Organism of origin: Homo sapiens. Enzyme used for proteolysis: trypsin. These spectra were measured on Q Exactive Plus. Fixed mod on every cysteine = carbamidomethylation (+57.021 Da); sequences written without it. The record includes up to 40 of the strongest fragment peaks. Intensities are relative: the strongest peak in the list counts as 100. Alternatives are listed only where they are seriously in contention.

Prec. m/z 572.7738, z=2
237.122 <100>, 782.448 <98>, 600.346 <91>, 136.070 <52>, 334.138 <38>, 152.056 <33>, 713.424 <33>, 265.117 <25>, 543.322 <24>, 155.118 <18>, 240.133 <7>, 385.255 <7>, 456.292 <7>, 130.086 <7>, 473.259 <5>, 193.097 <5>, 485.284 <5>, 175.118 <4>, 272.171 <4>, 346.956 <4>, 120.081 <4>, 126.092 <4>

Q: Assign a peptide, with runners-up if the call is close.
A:
- TYS(+79.97)LGSALRP (prob. 0.99)

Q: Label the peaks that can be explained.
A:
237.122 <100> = a2, 782.448 <98> = y8-H3PO4, 600.346 <91> = y6, 136.070 <52> = none, 334.138 <38> = b3-H3PO4, 152.056 <33> = none, 713.424 <33> = y7, 265.117 <25> = b2, 543.322 <24> = y5, 155.118 <18> = none, 240.133 <7> = none, 385.255 <7> = y3, 456.292 <7> = y4, 130.086 <7> = none, 473.259 <5> = y9-H3PO4^2+, 193.097 <5> = none, 485.284 <5> = none, 175.118 <4> = none, 272.171 <4> = y2, 346.956 <4> = none, 120.081 <4> = none, 126.092 <4> = none